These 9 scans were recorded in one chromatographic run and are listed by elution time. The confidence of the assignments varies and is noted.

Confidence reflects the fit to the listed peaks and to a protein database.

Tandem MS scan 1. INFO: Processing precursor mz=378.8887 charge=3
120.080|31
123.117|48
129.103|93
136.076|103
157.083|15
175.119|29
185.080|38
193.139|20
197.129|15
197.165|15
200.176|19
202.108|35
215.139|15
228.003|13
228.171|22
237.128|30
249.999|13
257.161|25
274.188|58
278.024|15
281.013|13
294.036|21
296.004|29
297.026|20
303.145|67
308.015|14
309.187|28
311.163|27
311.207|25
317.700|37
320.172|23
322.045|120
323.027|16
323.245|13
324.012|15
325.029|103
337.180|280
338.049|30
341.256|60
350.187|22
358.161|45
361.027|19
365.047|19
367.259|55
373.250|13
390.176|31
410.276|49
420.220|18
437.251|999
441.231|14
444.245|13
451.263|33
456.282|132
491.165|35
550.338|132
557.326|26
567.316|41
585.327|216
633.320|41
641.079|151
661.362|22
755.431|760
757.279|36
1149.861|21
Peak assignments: 274.188: y2 +RV, 437.251: y3 +Y, 550.338: y4 +I, 228.171: b2 +KV, 341.256: b3 +I, 456.282: b4 +D, 585.327: b5 +E, 257.161: y2-NH3, 420.220: y3-NH3, 661.362: y5-H2O, 323.245: b3-H2O, 567.316: b5-H2O, 200.176: a2, 557.326: a5, 320.172: int YR, 358.161: int IDE, 136.076: imm Y
Putative peptide: KVIDEIYRV
Posterior probability: 0.99
Organism: Homo sapiens
Neutral mass: 1133.644 Da

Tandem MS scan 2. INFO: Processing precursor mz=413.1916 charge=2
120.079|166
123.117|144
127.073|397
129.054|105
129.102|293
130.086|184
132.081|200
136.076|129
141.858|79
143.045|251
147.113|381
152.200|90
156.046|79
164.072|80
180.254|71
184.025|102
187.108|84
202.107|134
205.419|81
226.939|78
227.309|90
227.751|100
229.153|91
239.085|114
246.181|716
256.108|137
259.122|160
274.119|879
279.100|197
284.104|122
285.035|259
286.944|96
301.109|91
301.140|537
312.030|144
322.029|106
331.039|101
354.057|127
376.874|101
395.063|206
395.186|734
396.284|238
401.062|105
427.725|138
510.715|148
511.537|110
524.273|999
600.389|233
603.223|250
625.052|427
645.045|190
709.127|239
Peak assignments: nothing assigned
Putative peptide: no peptide assigned
Neutral mass: 824.369 Da

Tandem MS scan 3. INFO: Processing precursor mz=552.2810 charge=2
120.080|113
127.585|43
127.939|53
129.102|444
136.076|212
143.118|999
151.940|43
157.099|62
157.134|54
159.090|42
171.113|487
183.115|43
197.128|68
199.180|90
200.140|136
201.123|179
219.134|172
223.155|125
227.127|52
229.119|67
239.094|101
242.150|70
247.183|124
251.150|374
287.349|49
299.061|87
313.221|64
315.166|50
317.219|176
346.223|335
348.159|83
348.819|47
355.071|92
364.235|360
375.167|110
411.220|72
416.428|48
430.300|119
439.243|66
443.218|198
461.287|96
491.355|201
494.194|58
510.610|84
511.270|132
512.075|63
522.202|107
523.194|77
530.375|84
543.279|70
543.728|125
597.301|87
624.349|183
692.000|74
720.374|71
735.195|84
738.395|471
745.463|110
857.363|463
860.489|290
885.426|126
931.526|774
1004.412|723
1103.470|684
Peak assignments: 219.134: y2 +TV, 251.150: b2 +HL, 364.235: b3 +L, 461.287: b4 +P, 624.349: b5 +Y, 738.395: b6 +N, 885.426: b7 +M[Oxidation], 443.218: b7 2+, 201.123: y2-H2O, 348.159: y3-H2O, 346.223: b3-H2O, 223.155: a2, 543.279: parent-H2O 2+, 375.167: int PYN, 522.202: int PYNM[Oxidation], 136.076: imm Y
Putative peptide: HLLPYNM[Oxidation]TV
Posterior probability: 0.99
Organism: Homo sapiens
Neutral mass: 1102.547 Da

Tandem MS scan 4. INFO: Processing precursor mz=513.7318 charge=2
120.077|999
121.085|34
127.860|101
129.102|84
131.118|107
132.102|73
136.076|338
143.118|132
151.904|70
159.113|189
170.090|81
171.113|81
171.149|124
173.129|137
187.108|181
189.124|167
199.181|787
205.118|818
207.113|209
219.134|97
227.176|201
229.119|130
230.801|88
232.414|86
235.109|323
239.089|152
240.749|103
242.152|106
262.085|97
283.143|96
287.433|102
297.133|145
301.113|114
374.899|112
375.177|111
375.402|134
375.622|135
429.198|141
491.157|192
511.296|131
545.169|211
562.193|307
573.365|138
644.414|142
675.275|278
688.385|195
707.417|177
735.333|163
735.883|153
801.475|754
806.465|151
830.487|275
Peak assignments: 205.118: y2 +SV, 262.085: b2 +NM[Oxidation], 491.157: b4 +ND, 562.193: b5 +A, 675.275: b6 +I, 187.108: y2-H2O, 545.169: b5-NH3
Putative peptide: NM[Oxidation]NDAIFSV
Posterior probability: 0.99
Organism: Homo sapiens
Neutral mass: 1025.449 Da

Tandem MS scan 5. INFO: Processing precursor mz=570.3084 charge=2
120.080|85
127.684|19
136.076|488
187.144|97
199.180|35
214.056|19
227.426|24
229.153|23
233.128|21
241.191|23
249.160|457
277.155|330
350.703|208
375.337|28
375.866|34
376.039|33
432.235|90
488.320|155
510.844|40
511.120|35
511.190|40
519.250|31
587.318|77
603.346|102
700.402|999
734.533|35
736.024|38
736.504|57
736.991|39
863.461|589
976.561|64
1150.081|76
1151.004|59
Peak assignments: 488.320: y4, 603.346: y5 +D, 700.402: y6 +P, 350.703: y6 2+, 863.461: y7 +Y, 432.235: y7 2+, 277.155: b2 +YL, 249.160: a2, 136.076: imm Y
Putative peptide: YLYPDLSRL
Posterior probability: 0.99
Organism: Homo sapiens
Neutral mass: 1138.602 Da

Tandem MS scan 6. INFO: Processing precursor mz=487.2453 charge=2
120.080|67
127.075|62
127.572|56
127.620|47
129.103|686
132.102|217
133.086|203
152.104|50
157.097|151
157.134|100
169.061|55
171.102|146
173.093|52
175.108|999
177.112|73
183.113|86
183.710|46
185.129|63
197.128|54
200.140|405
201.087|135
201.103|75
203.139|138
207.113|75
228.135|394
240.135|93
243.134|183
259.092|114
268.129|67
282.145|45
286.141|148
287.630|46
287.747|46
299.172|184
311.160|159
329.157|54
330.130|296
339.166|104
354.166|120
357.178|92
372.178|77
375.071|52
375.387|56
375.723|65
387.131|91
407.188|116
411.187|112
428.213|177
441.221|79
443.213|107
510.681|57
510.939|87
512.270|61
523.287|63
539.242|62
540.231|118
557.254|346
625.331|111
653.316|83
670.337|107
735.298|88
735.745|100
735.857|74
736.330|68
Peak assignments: 175.108: y2 +GV, 228.135: b2 +NL, 299.172: b3 +A, 428.213: b4 +E, 557.254: b5 +E, 670.337: b6 +L, 157.097: y2-H2O, 286.141: y3-H2O, 282.145: b3-NH3, 411.187: b4-NH3, 539.242: b5-H2O, 540.231: b5-NH3, 653.316: b6-NH3, 200.140: a2, 330.130: int AEE, 354.166: int EEL-H2O, 372.178: int EEL, 443.213: int LAEE
Putative peptide: NLAEELEGV
Posterior probability: 0.99
Organism: Homo sapiens
Neutral mass: 972.476 Da

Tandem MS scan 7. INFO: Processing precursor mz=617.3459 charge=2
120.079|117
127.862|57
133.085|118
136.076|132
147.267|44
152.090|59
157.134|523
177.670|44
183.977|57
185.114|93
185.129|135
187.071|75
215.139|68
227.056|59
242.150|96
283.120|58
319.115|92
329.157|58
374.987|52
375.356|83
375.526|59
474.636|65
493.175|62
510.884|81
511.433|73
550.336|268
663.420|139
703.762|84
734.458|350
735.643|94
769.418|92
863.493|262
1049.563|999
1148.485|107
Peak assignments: 550.336: y4, 663.420: y5 +L, 734.458: y6 +A, 863.493: y7 +E, 1049.563: y9 +GE, 185.129: b2 +AL, 242.150: b3 +G, 157.134: a2, 187.071: int GE, 136.076: imm Y
Putative peptide: ALGEEALLRYV
Posterior probability: 0.99
Organism: Homo sapiens
Neutral mass: 1232.677 Da

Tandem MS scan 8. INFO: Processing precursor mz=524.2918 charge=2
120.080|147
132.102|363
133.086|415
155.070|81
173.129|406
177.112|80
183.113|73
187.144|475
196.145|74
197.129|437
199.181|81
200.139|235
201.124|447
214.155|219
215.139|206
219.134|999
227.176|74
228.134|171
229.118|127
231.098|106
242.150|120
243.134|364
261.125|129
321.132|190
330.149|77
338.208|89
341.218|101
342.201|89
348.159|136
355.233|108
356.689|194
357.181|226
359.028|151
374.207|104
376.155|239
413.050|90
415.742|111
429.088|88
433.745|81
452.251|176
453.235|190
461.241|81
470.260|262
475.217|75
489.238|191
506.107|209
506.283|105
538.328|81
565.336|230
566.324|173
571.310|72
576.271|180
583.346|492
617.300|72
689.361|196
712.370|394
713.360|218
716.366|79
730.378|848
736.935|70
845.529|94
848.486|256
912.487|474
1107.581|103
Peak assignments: 219.134: y2 +TV, 242.150: b2 +QL, 355.233: b3 +L, 470.260: b4 +D, 583.346: b5 +I, 730.378: b6 +M[Oxidation], 201.124: y2-H2O, 338.208: b3-NH3, 452.251: b4-H2O, 453.235: b4-NH3, 565.336: b5-H2O, 566.324: b5-NH3, 712.370: b6-H2O, 713.360: b6-NH3, 912.487: b8-H2O, 214.155: a2, 199.181: int LL-CO, 227.176: int LL, 229.118: int LD, 261.125: int IM[Oxidation], 330.149: int M[Oxidation]VT-H2O, 342.201: int LLD, 348.159: int M[Oxidation]VT, 376.155: int DIM[Oxidation], 461.241: int IM[Oxidation]VT, 489.238: int LDIM[Oxidation]
Putative peptide: QLLDIM[Oxidation]VTV
Posterior probability: 0.99
Organism: Homo sapiens
Neutral mass: 1046.569 Da

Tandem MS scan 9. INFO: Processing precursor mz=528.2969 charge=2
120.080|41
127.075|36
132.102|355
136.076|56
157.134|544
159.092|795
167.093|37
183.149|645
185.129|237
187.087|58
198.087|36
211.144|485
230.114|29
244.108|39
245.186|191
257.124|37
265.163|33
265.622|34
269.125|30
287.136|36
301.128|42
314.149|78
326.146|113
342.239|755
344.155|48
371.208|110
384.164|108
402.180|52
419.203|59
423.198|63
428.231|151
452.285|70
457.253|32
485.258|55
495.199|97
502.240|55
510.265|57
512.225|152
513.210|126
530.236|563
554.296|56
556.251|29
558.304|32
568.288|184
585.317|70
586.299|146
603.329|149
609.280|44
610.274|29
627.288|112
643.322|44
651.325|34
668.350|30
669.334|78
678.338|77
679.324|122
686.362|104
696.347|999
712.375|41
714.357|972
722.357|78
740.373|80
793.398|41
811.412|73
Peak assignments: 132.102: y1 +L, 245.186: y2 +L, 342.239: y3 +P, 185.129: b2 +AL, 371.208: b3 +W, 428.231: b4 +G, 586.299: b6 +GT, 714.357: b7 +Q, 811.412: b8 +P, 452.285: y4-H2O, 568.288: b6-H2O, 696.347: b7-H2O, 793.398: b8-H2O, 157.134: a2, 558.304: a6, 686.362: a7, 183.149: int PL-CO, 211.144: int PL, 230.114: int TQ, 244.108: int WG, 269.125: int GTQ-H2O, 287.136: int GTQ, 301.128: int WGG, 344.155: int GGTQ, 402.180: int WGGT, 159.092: imm W
Putative peptide: ALWGGTQPLL
Posterior probability: 0.99
Organism: Homo sapiens
Neutral mass: 1054.579 Da

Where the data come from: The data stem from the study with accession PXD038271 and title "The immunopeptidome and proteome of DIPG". The sample originates from Homo sapiens. Recorded for this sample: strain: SU-DIPG43; material: cultured cells; health: diffuse intrinsic pontine glioma; medium: tumor stem medium; extract: HLA-A2 peptide pull-down (BB7.2); method: Q Exactive Plus, nanoLC-MS/MS DDA. No protease was added before measurement.